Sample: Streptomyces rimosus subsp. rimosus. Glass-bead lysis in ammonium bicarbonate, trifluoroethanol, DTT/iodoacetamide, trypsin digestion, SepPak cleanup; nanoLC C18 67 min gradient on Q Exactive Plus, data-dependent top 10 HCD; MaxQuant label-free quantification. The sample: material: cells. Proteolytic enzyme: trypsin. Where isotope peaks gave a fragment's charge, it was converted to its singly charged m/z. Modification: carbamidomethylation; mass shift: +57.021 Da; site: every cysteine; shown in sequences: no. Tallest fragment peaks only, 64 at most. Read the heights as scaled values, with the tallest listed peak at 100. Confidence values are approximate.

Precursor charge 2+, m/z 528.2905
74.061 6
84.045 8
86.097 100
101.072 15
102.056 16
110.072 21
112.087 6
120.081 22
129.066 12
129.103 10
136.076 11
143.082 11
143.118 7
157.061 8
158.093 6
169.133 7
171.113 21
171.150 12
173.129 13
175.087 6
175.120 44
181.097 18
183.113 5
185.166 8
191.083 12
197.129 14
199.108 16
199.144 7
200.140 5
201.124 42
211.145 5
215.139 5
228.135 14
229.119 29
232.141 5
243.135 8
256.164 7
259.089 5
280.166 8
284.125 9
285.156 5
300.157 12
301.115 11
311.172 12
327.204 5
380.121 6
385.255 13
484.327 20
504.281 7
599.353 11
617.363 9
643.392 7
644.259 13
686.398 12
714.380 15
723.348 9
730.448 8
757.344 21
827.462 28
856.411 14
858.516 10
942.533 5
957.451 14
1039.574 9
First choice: VELDDVPLR
ID confidence: near certain, 99%
Molecular formula: C46H78N12O16
Mass error: +0.5 ppm
Intensity explained: 39%
Bonds covered: 6 of 8
Protein's organism: Streptomyces rimosus
Matched peaks:
86.10 → imm L/I
175.12 → y1
201.12 → a2
229.12 → b2
827.46 → y7
484.33 → y4
102.06 → imm E
714.38 → y6
385.26 → y3
599.35 → y5
84.05 → imm E-H2O
158.09 → y1-NH3
112.09 → imm R-NH3